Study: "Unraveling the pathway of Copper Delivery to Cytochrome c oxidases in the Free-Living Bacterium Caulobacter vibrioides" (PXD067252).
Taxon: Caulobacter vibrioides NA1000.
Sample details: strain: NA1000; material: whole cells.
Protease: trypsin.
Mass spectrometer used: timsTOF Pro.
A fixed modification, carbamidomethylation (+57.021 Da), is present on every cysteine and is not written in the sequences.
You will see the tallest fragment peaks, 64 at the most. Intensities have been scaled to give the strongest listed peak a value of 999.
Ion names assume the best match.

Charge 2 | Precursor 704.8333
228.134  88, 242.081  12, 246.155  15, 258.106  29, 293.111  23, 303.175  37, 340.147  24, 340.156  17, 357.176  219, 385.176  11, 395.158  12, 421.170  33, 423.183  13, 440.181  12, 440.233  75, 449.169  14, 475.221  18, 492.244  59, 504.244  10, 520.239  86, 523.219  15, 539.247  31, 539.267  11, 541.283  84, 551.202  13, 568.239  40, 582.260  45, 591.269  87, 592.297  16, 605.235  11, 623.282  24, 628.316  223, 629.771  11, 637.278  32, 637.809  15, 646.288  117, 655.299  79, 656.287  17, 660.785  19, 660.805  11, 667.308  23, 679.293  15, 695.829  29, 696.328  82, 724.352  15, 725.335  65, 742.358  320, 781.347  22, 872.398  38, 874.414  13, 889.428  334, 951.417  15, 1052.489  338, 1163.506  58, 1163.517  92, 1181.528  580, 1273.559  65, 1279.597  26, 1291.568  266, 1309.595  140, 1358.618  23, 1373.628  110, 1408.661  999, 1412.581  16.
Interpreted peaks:
ion	m/z
b2	228.134
y2	246.155
internal QE	258.106
internal EY	293.111
y3	303.175
b3-NH3	340.147
b3	357.176
internal QEY	421.170
internal EYF	440.181
y4	440.233
a4	492.244
b4	520.239
y5	541.283
internal QEYF	568.239
b10(2+)	582.260
y10(2+)	591.269
y6	628.316
y11-H2O(2+)	646.288
y11(2+)	655.299
b5	667.308
p-H2O(2+)	695.829
y7-H2O	724.352
y7-NH3	725.335
y7	742.358
b6	781.347
y8-NH3	872.398
y8	889.428
b8-H2O	951.417
y9	1052.489
b10	1163.517
y10	1181.528
y11-H2O	1291.568
y11	1309.595
p	1408.661
Sequence: VQEYFNSTHGAR
Reliability: secure, 99%
Modified residues: none; Share of listed intensity explained: 86%; Backbone bonds with an ion: 10 of 11; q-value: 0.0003; Source protein: DNA-directed RNA polymerase subunit beta' (rpoC, Q9AAU1); Organism: Caulobacter vibrioides; Termini: one end was not made by the enzyme